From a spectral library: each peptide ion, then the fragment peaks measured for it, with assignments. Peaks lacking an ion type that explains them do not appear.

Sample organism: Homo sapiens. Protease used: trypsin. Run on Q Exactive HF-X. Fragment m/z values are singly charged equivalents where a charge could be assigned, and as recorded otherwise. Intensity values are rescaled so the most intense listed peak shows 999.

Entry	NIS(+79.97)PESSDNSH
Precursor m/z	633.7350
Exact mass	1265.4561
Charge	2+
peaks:
200.140 614 = a2
211.108 76 = b2-NH3
225.099 117 = y2-H2O
227.102 58 = internal PE
228.134 160 = b2
243.109 105 = y2
297.157 444 = b3-H3PO4
357.152 120 = y3
395.131 141 = b3
516.192 51 = internal PESSD
559.211 189 = y5
628.229 57 = y6-H2O
629.217 49 = y6-NH3
630.233 34 = internal PESSDN
646.242 522 = y6
757.277 129 = y7-H2O
775.285 159 = y7
854.327 47 = y8-H2O
872.338 999 = y8
941.358 930 = y9-H3PO4
1021.320 61 = y9-H2O
1039.338 85 = y9
1054.448 113 = y10-H3PO4
$$$$
Confidence in the match: 99%

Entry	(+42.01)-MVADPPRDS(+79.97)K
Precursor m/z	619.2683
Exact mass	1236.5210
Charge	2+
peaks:
273.127 221 = b2
286.140 117 = internal VAD
344.163 47 = b3
390.180 55 = y6++
398.702 18 = y7-H3PO4++
466.245 22 = internal DPPR
483.753 34 = y9-H3PO4++
570.290 95 = precursor-H3PO4++
584.317 35 = y5-H3PO4
681.369 999 = y6-H3PO4
761.340 50 = y6-H2O
779.348 203 = y6
796.391 47 = y7-H3PO4
867.437 67 = y8-H3PO4
965.406 17 = y8
$$$$
Confidence in the match: 99%